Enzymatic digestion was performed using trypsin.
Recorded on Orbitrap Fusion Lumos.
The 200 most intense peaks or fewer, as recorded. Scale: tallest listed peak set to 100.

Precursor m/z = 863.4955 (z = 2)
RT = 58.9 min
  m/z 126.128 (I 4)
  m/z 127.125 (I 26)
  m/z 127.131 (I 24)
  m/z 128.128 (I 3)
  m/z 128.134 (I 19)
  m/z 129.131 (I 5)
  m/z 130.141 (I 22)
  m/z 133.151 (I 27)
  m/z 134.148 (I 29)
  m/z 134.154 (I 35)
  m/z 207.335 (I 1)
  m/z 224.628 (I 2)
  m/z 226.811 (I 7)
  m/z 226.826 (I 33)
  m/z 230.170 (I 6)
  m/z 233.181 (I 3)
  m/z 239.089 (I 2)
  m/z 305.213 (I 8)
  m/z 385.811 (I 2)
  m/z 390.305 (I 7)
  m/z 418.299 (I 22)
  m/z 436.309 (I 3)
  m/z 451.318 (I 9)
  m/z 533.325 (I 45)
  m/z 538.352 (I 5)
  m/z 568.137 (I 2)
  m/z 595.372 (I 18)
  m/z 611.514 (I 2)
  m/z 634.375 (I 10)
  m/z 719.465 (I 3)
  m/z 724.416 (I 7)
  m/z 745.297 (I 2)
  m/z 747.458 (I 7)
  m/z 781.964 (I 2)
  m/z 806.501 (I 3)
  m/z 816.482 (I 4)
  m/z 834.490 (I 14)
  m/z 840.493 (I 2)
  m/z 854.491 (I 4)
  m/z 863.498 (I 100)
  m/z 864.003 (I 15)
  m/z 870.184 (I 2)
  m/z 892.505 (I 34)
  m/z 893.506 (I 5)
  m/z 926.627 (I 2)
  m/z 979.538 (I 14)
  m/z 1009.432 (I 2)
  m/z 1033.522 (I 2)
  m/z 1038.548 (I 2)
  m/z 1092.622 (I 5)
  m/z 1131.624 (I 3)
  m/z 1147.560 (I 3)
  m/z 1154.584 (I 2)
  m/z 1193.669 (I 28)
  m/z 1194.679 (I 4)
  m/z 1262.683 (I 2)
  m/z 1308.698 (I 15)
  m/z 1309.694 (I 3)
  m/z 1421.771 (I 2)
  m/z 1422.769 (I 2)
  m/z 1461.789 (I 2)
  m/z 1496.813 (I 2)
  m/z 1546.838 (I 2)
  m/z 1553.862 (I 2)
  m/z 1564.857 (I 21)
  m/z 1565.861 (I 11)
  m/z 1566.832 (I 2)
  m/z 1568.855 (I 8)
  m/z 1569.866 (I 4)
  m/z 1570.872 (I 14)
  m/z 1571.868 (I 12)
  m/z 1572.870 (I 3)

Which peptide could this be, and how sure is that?
[+304.2071]-LN[+0.9840]TLSPAEGSK[+304.2071]
Est. probability: 99%

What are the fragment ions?
451.318  y1
538.352  y2
595.372  y3
724.416  y4
892.505  y6
979.538  y7
1092.622  y8
1193.669  y9
1308.698  y10
418.299  b1
533.325  b2
634.375  b3
747.458  b4
834.490  b5
1131.624  b8
816.482  b5-H2O
390.305  a1
719.465  a4
854.491  precursor-H2O^2+
863.498  precursor^2+
305.213  whole tag
126.128  reporter ion
127.125  reporter ion
127.131  reporter ion
128.128  reporter ion
128.134  reporter ion
129.131  reporter ion
130.141  reporter ion
133.151  reporter ion
134.148  reporter ion
134.154  reporter ion
864.003  precursor^2+ iso1
893.506  y6 iso1
1194.679  y9 iso1
1309.694  y10 iso1

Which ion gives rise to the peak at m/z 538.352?
The peak at m/z 538.352 belongs to y2, i.e. the last 2 residues (SK), charge 1+.

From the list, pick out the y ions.
y1, y2, y3, y4, y6, y7, y8, y9 and y10.

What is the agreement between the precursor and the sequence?
We calculate m/z 863.4976, so the error is -2.4 ppm.